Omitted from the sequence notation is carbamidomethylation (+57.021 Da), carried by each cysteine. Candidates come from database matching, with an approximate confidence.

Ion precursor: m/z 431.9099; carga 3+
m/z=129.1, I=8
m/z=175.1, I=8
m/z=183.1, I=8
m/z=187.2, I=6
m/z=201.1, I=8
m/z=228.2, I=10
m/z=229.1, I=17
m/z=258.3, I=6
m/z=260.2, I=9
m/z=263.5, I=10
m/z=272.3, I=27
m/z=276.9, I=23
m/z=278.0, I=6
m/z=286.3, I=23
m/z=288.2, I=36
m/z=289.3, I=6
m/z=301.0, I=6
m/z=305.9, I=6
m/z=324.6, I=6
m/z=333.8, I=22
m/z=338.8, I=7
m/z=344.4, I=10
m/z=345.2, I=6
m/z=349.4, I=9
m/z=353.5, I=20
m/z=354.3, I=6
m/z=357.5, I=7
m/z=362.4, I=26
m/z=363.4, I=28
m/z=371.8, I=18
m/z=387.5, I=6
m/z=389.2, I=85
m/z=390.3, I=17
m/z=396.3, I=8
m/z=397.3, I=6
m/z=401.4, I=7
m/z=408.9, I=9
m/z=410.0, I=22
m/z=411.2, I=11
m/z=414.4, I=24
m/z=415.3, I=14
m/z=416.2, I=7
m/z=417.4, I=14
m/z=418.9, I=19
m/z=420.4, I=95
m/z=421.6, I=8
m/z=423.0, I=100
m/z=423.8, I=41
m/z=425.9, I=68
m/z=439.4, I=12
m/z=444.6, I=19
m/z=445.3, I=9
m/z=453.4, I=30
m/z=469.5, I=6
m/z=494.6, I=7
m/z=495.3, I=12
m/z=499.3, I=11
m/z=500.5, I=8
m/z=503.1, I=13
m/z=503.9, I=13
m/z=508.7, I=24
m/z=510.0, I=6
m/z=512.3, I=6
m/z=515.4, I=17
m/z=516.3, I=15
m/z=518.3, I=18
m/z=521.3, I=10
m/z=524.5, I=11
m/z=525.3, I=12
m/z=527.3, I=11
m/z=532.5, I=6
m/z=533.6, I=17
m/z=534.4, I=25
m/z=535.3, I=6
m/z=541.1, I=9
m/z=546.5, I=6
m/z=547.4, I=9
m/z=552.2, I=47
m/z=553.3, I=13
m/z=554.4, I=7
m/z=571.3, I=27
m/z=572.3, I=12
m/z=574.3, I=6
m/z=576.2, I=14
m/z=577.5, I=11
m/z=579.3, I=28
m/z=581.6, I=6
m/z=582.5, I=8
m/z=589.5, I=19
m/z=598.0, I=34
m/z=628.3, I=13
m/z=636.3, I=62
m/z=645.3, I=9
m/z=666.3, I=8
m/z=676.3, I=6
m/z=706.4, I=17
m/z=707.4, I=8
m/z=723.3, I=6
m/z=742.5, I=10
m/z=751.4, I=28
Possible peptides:
  VKETLGNYTLR (almost certain, 99%)
Monoisotopic mass: 1292.7089 Da
Error: -0.8 ppm
Intensity explained: 32%
Bonds covered: 9 of 10
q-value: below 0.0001
Neutral mass: 1292.708 Da
Labelled peaks:
mz,ion
175.1,y1
228.2,b2
286.3,b5++
288.2,y2
333.8,y5++
362.4,y6++
371.8,b7++
389.2,y3
390.3,y3 13C
418.9,y7++
425.9,p-H2O+++
453.4,b8++
533.6,y9++
552.2,y4
553.3,y4 13C
571.3,b5
572.3,b5 13C
598.0,y10++
628.3,b6
666.3,y5
723.3,y6
742.5,b7

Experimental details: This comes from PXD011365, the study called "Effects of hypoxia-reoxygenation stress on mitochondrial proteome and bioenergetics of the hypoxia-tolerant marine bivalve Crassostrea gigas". Sample source (organism): Magallana gigas. Digestion: trypsin. Low-resolution MS/MS; allow 0.5 m/z on fragment masses.